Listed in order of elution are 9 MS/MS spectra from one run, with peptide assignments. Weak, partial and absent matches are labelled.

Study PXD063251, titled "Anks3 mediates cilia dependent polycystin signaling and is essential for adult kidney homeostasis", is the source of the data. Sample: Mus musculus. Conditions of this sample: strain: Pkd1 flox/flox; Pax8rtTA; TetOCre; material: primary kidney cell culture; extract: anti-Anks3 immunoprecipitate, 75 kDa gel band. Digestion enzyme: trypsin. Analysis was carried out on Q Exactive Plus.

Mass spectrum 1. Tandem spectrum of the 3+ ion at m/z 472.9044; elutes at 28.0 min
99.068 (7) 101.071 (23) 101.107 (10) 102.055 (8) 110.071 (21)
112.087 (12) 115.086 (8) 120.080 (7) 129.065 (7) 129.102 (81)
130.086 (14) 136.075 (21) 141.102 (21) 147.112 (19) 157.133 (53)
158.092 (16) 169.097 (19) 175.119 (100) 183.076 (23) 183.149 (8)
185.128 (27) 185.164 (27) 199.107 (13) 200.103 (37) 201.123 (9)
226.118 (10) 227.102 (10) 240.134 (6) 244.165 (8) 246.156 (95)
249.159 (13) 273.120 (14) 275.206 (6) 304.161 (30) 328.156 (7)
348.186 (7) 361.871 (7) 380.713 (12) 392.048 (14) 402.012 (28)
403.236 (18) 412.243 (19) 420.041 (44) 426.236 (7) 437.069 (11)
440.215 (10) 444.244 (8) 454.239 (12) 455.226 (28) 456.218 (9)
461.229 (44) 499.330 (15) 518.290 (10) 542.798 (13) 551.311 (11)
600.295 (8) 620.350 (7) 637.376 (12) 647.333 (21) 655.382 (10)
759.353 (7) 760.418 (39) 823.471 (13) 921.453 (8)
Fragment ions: y1 175.119, y4 499.330, y8 921.453, y8++ 461.229, b2 200.103, b3 328.156, y1-NH3 158.092, y6-H3PO4 655.382, y8-H3PO4 823.471, y8-H3PO4++ 412.243, y11-H2O++ 600.295, b2-NH3 183.076, int APA 240.134, imm(Q) 101.071, imm(K) 101.107, imm(R-NH3) 112.087
Proposed sequence: AQQPAPASS[Phospho]PVKR (medium); AQQPAPAS[Phospho]SPVKR (very low)
The site of the modification is ambiguous.
Organism: Mus musculus

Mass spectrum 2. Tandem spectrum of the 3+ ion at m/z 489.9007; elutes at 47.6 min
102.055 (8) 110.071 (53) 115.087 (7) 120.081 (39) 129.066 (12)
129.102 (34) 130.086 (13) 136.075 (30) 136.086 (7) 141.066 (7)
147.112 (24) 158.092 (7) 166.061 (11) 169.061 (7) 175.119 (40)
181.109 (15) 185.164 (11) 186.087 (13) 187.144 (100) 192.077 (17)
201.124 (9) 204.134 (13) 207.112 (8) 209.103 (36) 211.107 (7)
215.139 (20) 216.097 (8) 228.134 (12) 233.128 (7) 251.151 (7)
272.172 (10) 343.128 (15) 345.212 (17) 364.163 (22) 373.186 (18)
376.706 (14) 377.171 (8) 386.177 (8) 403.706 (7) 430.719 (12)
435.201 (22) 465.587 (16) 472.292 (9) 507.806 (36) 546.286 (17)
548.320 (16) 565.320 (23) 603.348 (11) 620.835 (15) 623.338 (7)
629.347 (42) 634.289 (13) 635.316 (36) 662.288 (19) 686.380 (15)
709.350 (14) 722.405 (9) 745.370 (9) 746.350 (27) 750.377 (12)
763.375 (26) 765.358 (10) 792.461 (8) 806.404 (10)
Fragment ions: y1 147.112, y3 345.212, y5 546.286, y6 709.350, y7 806.404, y7++ 403.706, b4 386.177, b6 662.288, y1-H2O 129.102, y1-NH3 130.086, a6 634.289, imm(E) 102.055, imm(F) 120.081, imm(Y) 136.075
Proposed sequence: GGN[Deamidated]RFEPYSNPTK (fairly high)
PTMs: deamidation on N3
Chemical formula: C64H94N18O22
Backbone bonds with an ion: 6 of 12
Organism: Mus musculus

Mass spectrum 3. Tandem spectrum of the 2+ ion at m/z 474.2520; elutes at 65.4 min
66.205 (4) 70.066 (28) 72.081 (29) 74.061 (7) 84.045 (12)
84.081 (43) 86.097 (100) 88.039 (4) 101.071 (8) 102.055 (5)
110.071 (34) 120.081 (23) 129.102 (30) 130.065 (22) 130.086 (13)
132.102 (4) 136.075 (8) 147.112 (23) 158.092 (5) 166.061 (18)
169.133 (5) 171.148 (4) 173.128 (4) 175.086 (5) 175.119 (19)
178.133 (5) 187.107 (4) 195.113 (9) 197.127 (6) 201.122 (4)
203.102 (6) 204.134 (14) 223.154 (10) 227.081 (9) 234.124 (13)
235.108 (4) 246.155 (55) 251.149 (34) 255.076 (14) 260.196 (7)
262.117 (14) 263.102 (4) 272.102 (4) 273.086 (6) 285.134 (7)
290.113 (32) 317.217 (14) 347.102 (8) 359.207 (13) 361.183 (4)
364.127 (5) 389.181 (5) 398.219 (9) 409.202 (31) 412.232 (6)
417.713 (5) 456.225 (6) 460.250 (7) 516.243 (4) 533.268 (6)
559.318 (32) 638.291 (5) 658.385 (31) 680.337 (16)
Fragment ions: y1 175.119, y2 246.155, y3 361.183, y4 460.250, y5 559.318, y6 658.385, b2 290.113, b3 389.181, y1-NH3 158.092, b2-H2O 272.102, a2 262.117, imm(V) 72.081, imm(D) 88.039
Proposed sequence: SW[Oxidation]VVVDAR (medium)

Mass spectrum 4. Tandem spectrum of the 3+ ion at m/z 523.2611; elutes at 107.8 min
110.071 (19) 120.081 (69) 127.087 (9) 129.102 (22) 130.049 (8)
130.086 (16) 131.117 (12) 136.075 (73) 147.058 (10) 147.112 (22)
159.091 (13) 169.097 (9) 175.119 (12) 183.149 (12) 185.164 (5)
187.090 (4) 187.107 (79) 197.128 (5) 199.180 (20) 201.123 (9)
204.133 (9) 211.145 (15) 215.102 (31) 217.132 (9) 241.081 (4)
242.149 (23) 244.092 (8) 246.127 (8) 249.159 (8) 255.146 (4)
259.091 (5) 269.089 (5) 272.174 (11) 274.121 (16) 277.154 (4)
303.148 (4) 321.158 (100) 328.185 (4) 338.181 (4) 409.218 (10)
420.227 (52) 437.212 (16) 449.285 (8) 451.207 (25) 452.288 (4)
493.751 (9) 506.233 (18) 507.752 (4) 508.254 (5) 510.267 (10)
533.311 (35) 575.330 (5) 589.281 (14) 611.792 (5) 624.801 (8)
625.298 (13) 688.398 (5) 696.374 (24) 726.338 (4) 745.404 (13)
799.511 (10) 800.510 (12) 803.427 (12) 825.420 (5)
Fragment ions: y1 147.112, y2 321.158, y3 420.227, y4 533.311, y5 696.374, y6 825.420, b2 215.102, b3 328.185, y1-H2O 129.102, y1-NH3 130.086, y2-H2O 303.148, y10-H2O++ 611.792, a2 187.107, int EE-H2O 241.081, int LQ 242.149, int VC[Propionamide]-CO 246.127, int YL-CO 249.159, int EE 259.091, int VC[Propionamide] 274.121, int YL 277.154, imm(Y) 136.075
Proposed sequence: DVLQGTEEYLVC[Propionamide]K (fairly high)
PTMs: propionamide on C12
Chemical formula: C68H110N16O24S
Backbone bonds with an ion: 8 of 12

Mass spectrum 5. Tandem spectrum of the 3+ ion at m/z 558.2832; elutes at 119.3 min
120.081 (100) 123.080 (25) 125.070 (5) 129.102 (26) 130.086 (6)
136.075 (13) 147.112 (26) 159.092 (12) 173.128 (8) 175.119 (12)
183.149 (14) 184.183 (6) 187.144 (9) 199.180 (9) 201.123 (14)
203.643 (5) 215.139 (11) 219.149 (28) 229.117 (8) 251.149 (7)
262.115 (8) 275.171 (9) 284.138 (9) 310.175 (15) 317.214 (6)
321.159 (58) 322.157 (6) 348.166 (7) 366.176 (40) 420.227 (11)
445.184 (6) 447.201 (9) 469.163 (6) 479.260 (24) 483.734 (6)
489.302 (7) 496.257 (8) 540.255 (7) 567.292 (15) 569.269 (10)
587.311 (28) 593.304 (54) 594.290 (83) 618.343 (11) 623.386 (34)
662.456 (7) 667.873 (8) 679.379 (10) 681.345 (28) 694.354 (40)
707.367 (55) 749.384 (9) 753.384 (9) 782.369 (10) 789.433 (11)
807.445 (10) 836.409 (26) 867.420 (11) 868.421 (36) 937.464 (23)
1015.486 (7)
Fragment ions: y1 147.112, y2 321.159, y3 420.227, y4 567.292, y5 681.345, y8++ 483.734, b2 229.117, b3 366.176, b4 479.260, b5 594.290, b6 707.367, y1-H2O 129.102, y1-NH3 130.086, b3-H2O 348.166, a2 201.123, a6 679.379, int IH 251.149, int NF 262.115, imm(F) 120.081
Proposed sequence: DIHLDLPSTNFVC[Propionamide]K (fairly high)
PTMs: propionamide on C13
Chemical formula: C74H117N19O23S
Backbone bonds with an ion: 10 of 13
Organism: Mus musculus

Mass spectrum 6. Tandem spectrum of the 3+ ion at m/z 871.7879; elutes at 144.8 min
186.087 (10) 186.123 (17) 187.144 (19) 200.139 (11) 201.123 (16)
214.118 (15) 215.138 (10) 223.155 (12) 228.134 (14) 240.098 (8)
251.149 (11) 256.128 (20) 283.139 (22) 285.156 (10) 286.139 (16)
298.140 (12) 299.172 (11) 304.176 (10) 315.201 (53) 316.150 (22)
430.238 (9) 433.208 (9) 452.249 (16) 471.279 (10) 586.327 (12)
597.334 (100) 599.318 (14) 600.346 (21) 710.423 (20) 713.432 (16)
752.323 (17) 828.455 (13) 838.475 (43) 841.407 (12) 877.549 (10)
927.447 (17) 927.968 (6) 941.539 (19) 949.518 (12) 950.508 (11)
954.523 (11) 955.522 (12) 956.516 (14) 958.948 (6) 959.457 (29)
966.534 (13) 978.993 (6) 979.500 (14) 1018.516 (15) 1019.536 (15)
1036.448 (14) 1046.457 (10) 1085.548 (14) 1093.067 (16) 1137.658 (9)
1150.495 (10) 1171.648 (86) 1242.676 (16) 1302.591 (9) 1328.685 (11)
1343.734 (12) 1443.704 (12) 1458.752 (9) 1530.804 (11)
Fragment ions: y4 430.238, y6 600.346, y7 713.432, y8 828.455, y9 956.516, y10 1085.548, y18++ 978.993, b2 201.123, b3 316.150, b3-H2O 298.140, y18++ isotope 979.500
Proposed sequence: LSDINIASLDKDLEEQDLGLTGPR via the M+1 peak (fairly high)
PTMs: none
Chemical formula: C111H186N30O42
Backbone bonds with an ion: 9 of 23
Organism: Mus musculus

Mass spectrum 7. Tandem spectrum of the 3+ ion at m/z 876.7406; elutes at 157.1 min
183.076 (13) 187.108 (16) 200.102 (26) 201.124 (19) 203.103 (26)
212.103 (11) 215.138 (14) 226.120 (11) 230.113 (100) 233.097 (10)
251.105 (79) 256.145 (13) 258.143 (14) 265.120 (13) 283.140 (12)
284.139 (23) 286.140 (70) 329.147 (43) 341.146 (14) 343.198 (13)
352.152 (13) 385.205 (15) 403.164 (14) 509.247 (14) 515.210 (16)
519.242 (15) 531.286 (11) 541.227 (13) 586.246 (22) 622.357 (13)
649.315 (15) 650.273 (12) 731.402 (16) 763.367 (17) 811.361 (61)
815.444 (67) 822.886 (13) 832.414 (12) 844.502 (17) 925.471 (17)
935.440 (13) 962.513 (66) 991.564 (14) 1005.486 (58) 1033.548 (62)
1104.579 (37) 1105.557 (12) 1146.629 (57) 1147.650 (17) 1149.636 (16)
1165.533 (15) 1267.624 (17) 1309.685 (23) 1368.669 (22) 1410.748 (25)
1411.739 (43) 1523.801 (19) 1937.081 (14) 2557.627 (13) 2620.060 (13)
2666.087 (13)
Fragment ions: y2 251.105, y3 352.152, b2 200.102, b3 329.147, b5 515.210, b6 586.246, b9 811.361, b12 1165.533, y2-H2O 233.097, b2-NH3 183.076
Proposed sequence: AQEADAGPAPWASGPNAAC[Carbamidomethyl]ELVLTTM (fairly high)
PTMs: carbamidomethylation on C19
Chemical formula: C112H174N30O39S2
Backbone bonds with an ion: 8 of 25
Organism: Mus musculus

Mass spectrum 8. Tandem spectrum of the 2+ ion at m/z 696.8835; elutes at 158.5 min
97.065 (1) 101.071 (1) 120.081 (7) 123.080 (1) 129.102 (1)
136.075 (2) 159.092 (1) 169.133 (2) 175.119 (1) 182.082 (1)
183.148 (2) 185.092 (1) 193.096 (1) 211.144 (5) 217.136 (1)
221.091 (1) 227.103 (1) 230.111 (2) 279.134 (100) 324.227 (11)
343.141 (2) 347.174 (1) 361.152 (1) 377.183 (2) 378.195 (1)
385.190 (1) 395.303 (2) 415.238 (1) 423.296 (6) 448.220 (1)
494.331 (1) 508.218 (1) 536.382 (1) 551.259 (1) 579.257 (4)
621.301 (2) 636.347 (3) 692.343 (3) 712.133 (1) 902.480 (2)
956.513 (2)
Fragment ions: y1 182.082, y2 279.134, b5 621.301, b6 692.343, b8 902.480, a2 217.136, int PI-CO 183.148, int PI 211.144, int TQ 230.111, int PIL 324.227, int MTQ-H2O 343.141, int MTQ 361.152, int TQF 377.183, int PILV 423.296, int TQFA 448.220, int MTQF 508.218, imm(Q) 101.071, imm(F) 120.081, imm(Y) 136.075
Proposed sequence: IMTQFAPILVPY (medium)

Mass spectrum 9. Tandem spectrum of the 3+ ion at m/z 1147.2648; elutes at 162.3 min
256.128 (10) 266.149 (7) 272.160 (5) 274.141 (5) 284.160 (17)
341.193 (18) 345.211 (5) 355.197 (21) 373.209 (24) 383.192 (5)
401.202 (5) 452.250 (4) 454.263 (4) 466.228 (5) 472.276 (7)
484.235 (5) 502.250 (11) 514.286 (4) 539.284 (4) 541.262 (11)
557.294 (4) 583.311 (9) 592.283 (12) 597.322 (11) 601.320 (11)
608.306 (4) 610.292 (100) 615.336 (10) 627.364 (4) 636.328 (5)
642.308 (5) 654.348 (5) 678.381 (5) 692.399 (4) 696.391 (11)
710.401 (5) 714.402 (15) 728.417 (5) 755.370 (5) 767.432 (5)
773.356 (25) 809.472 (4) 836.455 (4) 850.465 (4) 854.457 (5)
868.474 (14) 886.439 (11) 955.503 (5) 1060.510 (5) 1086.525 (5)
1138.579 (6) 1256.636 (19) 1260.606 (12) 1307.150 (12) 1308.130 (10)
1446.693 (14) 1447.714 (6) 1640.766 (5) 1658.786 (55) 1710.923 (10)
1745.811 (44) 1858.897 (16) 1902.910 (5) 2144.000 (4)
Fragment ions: y3 341.193, y6 610.292, y7 773.356, y8 886.439, y11 1260.606, y13 1446.693, y15 1658.786, y16 1745.811, y17 1858.897, y20 2144.000, y24++ 1256.636, y25++ 1307.150, b4 373.209, b5 472.276, b6 601.320, b7 714.402, y6-H2O 592.283, y15-H2O 1640.766, b3-H2O 284.160, b4-H2O 355.197, b5-H2O 454.263, b6-H2O 583.311, b7-H2O 696.391, b8-H2O 809.472, a4 345.211, int TTA-H2O 256.128, int TAV 272.160, int TTA 274.141, int TAVE 401.202, int PISAGD 541.262
Proposed sequence: VTTAVELITPISAGDLLSPDSVLSC[Propionamide]LYPGDHGK (medium)